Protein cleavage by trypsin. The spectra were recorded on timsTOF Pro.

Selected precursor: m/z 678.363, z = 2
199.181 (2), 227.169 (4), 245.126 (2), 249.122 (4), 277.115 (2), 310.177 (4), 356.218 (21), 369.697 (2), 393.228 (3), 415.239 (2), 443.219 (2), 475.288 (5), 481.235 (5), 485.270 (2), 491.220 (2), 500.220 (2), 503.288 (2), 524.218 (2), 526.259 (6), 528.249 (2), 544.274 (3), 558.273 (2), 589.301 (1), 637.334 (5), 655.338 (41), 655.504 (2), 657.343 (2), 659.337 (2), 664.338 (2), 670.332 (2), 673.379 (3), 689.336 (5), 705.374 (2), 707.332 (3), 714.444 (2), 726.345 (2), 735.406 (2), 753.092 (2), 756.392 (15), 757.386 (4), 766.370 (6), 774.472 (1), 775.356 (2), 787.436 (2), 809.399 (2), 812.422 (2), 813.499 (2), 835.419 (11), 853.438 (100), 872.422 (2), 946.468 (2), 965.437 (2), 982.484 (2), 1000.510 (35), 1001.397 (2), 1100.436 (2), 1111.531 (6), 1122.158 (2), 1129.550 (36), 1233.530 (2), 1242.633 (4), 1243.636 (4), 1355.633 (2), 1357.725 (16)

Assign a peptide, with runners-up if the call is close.
LLEFPTPFTYK (99%)

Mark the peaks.
199.18 = a2, 245.13 = int(FP), 249.12 = int(FT), 277.12 = int(EF), 310.18 = y2, 356.22 = b3, 369.70 = y6-H2O²⁺, 475.29 = a4, 485.27 = b4-H2O, 503.29 = b4, 544.27 = int(PTPFT), 637.33 = y5-H2O, 655.34 = y5, 707.33 = int(PTPFTY), 756.39 = y6, 835.42 = y7-H2O, 853.44 = y7, 982.48 = y8-H2O, 1000.51 = y8, 1111.53 = y9-H2O, 1129.55 = y9, 1242.63 = y10, 1243.64 = y10 isotope

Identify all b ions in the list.
b3 and b4.